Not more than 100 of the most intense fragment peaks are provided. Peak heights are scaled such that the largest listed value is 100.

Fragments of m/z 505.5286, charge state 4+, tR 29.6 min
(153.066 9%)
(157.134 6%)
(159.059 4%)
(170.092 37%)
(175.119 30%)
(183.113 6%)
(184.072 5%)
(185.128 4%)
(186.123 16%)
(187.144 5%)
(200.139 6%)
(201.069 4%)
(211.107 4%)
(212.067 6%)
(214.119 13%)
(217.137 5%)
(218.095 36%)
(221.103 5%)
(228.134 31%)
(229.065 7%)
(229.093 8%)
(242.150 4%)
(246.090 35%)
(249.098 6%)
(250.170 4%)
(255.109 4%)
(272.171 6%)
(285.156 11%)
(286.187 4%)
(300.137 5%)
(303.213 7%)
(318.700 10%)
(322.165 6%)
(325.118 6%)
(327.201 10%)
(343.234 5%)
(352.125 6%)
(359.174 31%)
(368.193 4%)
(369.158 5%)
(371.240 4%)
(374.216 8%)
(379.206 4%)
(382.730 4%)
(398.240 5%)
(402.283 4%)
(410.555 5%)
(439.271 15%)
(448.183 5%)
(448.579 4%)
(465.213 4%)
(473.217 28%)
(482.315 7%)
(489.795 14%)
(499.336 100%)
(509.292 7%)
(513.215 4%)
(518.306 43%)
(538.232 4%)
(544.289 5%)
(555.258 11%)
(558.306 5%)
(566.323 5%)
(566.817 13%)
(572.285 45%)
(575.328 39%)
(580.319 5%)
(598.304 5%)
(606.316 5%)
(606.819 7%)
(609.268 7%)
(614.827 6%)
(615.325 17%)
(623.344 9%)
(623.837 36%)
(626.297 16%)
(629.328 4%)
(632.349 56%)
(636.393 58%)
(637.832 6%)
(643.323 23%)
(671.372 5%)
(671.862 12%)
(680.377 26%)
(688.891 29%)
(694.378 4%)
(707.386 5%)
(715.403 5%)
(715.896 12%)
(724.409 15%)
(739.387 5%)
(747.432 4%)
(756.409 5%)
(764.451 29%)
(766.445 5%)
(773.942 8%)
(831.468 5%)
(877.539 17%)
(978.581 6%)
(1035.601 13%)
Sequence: NMINVALNNGTLQHPVKGV
P(correct): 0.90
Modified residues: none | Formula: C87H147N27O26S | Calculated mass: 2018.0731 Da | Precursor mass error: +6.0 ppm | Bonds covered: 13 of 18 | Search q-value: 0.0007 | Specificity: one end was not made by the enzyme
Marked peaks:
499.336	y5
636.393	y6
632.349	y12++
572.285	b5
518.306	y10++
575.328	y11++
218.095	a2
623.837	y12-NH3++
246.090	b2
359.174	b3
228.134	int IN
688.891	y13++
764.451	y7
473.217	b4
680.377	y13-NH3++
643.323	b6
877.539	y8
186.123	int KG
626.297	b6-NH3
439.271	y8++
724.409	y14++
489.795	y9++
566.817	y11-NH3++
214.119	int NV
1035.601	y10
715.896	y14-NH3++
555.258	b5-NH3
285.156	int NVA
318.700	y6++
623.344	y12-H2O++
229.093	int NN
773.942	y15++
374.216	y7-NH3++
509.292	y10-H2O++
229.065	b2-NH3
978.581	y9
157.134	int AL-CO
200.139	int IN-CO
566.323	y11-H2O++
398.240	int INVA
739.387	b7-NH3
756.409	b7
715.403	y14-H2O++
250.170	y5++
242.150	int LQ
185.128	int AL
382.730	y7++
747.432	y7-NH3

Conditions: Sample conditions: method: data-dependent acquisition. Digestion: trypsin. MS2 fragmentation method: HCD.